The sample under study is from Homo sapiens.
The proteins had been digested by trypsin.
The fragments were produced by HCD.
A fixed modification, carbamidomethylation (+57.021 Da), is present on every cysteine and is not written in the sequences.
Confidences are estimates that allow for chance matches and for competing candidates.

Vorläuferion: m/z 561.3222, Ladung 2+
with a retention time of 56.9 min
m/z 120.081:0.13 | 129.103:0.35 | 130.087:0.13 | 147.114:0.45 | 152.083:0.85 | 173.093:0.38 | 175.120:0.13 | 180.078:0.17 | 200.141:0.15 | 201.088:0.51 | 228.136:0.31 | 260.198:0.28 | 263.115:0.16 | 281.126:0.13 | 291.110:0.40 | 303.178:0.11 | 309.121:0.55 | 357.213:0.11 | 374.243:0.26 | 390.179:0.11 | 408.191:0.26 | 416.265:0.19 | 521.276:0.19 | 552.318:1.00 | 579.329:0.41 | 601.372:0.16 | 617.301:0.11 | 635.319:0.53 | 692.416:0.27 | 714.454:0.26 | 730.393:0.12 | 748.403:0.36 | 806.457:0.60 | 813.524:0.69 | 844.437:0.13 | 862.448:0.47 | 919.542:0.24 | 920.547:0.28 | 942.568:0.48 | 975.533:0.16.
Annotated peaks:
m/z 147.114: y1 +K
m/z 260.198: y2 +L
m/z 374.243: y3 +N
m/z 601.372: y5 +NI
m/z 714.454: y6 +I
m/z 813.524: y7 +V
m/z 942.568: y8 +E
m/z 180.078: b1 +[Acetyl]-H
m/z 309.121: b2 +E
m/z 408.191: b3 +V
m/z 521.276: b4 +I
m/z 635.319: b5 +N
m/z 748.403: b6 +I
m/z 862.448: b7 +N
m/z 975.533: b8 +L
m/z 129.103: y1-18
m/z 130.087: y1-17
m/z 357.213: y3-17
m/z 291.110: b2-18
m/z 390.179: b3-18
m/z 730.393: b6-18
m/z 844.437: b7-18
m/z 152.083: a1
m/z 281.126: a2
m/z 552.318: precursor-18^2
m/z 200.141: int IN-28
m/z 228.136: int IN
Leading candidate: [Acetyl]-HEVININLK, probability 99%
Formula: C50H84N14O15; Monoisotopic mass: 1120.6241 Da; Protein: Glutathione S-transferase omega-1 (GSTO1, P78417); Protein positions: 49-57; Species: Homo sapiens; Observed mass: 1120.630 Da